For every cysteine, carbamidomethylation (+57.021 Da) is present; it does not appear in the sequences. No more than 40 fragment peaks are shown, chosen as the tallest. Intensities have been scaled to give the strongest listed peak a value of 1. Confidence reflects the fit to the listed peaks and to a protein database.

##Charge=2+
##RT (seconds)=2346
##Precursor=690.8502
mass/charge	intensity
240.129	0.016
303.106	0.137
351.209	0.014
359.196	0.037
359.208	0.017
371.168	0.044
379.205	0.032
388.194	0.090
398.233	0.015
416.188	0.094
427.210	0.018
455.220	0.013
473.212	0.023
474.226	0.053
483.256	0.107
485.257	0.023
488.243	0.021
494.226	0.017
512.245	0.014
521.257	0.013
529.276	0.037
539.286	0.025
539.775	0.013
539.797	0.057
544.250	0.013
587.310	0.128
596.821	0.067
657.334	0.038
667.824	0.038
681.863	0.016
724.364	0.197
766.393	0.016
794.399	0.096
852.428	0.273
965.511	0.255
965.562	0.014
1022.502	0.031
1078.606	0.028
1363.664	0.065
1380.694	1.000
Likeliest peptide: GMNILGAHIDSPR
Est. probability: 99%
Other contenders: -
PTMs: none | Chemical formula: C58H97N19O18S | Explained intensity: 83% | Bond coverage: 8 of 12 | Measured neutral mass: 1379.686 Da | Residues the ladder does not order: G1-M2, G6-A7, S11-R13
Ion assignments: 359.208 is y3; 474.226 is y4; 587.310 is y5; 724.364 is y6; 852.428 is y8; 965.511 is y9; 483.256 is y9^2; 1078.606 is y10; 539.797 is y10^2; 596.821 is y11^2; 303.106 is b3; 416.188 is b4; 529.276 is b5; 657.334 is b7; 794.399 is b8; 1022.502 is b10; 512.245 is b5-NH3; 766.393 is a8; 1380.694 is parent; 379.205 is internal LGAH

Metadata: Digestion of the proteins employed trypsin.